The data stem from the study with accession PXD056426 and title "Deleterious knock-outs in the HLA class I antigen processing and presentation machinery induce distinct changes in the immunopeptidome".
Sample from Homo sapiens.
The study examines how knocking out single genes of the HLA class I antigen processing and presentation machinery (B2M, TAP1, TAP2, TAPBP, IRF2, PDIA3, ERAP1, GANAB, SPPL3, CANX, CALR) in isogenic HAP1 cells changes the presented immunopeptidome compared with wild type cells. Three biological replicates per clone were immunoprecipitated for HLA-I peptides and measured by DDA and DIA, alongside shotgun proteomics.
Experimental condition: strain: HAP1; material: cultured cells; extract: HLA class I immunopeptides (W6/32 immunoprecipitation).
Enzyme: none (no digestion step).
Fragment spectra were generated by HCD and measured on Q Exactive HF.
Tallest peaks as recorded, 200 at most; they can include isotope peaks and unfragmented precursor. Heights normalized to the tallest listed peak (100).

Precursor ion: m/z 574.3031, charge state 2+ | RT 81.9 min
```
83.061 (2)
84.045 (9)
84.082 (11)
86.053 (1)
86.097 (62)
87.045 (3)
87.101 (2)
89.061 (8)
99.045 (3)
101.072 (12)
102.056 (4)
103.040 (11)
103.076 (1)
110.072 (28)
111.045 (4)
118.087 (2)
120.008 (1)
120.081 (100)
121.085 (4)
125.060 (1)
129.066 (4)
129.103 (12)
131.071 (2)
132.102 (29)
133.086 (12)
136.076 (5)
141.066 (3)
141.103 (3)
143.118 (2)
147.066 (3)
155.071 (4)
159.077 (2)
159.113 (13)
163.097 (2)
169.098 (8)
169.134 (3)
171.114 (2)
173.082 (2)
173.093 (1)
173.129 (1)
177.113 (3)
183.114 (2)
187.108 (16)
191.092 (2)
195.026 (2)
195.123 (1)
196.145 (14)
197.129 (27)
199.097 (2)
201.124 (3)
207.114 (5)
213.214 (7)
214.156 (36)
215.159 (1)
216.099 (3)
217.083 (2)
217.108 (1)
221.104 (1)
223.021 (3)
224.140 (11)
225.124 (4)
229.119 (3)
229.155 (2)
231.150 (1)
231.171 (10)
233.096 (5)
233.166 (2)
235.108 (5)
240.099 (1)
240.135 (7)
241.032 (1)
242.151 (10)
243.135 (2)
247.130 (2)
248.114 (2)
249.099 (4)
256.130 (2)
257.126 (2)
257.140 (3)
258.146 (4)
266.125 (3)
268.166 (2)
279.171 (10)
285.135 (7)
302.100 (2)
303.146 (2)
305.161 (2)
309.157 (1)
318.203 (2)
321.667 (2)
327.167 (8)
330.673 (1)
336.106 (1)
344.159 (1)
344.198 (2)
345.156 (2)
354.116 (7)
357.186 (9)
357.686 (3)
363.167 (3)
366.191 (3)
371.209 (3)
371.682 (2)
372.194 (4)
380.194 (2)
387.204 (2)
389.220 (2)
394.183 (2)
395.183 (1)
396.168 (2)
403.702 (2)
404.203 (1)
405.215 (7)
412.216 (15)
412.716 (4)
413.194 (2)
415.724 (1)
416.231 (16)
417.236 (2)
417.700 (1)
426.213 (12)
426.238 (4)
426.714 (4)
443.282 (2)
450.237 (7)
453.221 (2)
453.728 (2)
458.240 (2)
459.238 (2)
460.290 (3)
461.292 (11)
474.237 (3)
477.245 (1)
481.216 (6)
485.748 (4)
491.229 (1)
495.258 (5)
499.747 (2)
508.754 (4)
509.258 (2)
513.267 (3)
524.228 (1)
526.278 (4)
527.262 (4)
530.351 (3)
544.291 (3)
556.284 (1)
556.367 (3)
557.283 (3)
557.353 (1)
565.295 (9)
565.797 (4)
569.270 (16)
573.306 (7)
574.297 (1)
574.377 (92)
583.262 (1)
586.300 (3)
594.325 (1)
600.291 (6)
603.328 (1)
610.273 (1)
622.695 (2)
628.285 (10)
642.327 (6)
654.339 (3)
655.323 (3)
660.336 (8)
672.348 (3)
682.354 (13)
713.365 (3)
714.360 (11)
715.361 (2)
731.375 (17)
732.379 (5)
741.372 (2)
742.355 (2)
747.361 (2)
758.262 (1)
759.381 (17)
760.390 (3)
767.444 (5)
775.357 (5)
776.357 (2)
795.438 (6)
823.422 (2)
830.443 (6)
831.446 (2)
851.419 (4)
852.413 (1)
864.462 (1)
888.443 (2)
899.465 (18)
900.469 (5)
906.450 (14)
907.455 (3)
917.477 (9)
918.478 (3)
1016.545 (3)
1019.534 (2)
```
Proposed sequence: QLFSQQHFL (prob. 99%)
Modified residues: none; Formula: C54H78N14O14; Calculated mass: 1146.5822 Da; Bonds covered: 8 of 8; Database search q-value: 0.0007; Taxon: Homo sapiens; Residues the ladder does not order: none
Peak labels:
* 132.10 = y1
* 279.17 = y2
* 416.23 = y3
* 544.29 = y4
* 672.35 = y5
* 759.38 = y6
* 380.19 = y6(2+)
* 906.45 = y7
* 1019.53 = y8
* 242.15 = b2
* 389.22 = b3
* 508.75 = b8(2+)
* 526.28 = y4-18
* 527.26 = y4-17
* 655.32 = y5-17
* 741.37 = y6-18
* 742.36 = y6-17
* 371.68 = y6-17(2+)
* 888.44 = y7-18
* 224.14 = b2-18
* 225.12 = b2-17
* 371.21 = b3-18
* 372.19 = b3-17
* 458.24 = b4-18
* 586.30 = b5-18
* 714.36 = b6-18
* 851.42 = b7-18
* 426.21 = b7-18(2+)
* 499.75 = b8-18(2+)
* 101.07 = a1
* 214.16 = a2
* 565.30 = parent-18(2+)
* 574.30 = parent(2+)
* 207.11 = int(FS-28)
* 216.10 = int(SQ)
* 235.11 = int(FS)
* 257.13 = int(QQ)
* 257.14 = int(HF-28)
* 266.13 = int(QH)
* 285.14 = int(HF)
* 344.16 = int(SQQ)
* 345.16 = int(FSQ-18)
* 363.17 = int(FSQ)
* 394.18 = int(QQH)
* 413.19 = int(QHF)
* 481.22 = int(SQQH)
* 491.23 = int(FSQQ)
* 84.05 = immonium Q-17
* 86.10 = immonium L/I
* 110.07 = immonium H
* 120.08 = immonium F
* 87.10 = immonium L/I M+1
* 121.09 = immonium F M+1
* 215.16 = a2 M+1
* 417.24 = y3 M+1
* 426.71 = b7-18(2+) M+1
* 509.26 = b8(2+) M+1
* 565.80 = parent-18(2+) M+1
* 715.36 = b6-18 M+1
* 760.39 = y6 M+1
* 907.46 = y7 M+1